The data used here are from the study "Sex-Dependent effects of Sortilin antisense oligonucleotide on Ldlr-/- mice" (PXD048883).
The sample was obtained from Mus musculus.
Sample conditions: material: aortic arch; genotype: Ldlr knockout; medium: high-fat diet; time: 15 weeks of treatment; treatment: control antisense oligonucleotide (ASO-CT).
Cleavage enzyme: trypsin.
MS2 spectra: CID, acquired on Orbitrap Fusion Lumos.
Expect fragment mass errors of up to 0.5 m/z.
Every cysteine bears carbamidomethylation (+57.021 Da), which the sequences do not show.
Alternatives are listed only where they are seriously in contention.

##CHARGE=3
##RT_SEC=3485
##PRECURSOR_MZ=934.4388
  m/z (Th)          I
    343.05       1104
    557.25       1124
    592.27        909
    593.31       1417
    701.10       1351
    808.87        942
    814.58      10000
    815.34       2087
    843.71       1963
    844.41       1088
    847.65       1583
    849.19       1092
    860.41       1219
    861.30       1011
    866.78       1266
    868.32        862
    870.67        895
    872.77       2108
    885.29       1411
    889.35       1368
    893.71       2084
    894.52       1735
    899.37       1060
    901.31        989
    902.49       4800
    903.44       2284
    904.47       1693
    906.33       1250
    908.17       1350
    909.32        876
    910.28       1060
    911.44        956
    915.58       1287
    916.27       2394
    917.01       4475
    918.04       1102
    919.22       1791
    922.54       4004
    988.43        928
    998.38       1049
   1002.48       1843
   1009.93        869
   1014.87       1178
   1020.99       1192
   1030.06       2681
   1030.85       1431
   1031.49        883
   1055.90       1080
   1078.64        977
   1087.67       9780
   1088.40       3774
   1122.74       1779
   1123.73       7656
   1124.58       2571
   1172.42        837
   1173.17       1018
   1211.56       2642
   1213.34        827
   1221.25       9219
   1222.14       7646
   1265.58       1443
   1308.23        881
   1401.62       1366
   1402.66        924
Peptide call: VSSSPVAN(deam)GM(ox)ASGSSTVSFSHTLPDFSK (prob. 85%)
Chemical formula: C119H185N31O45S | Theoretical neutral mass: 2800.2862 Da | Share of listed intensity explained: 34% | Cleavages seen: 12 of 27 | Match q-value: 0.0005 | Measured neutral mass: 2800.295 Da
Labelled peaks:
593.31: y5
1031.49: y9
1265.58: y11
849.19: y16(2+)
1030.06: y20(2+)
1087.67: y21(2+)
1172.42: y23(2+)
1221.25: y24(2+)
814.58: y24(3+)
843.71: y25(3+)
1308.23: y26(2+)
557.25: b6
998.38: b21(2+)
1088.40: b12-NH3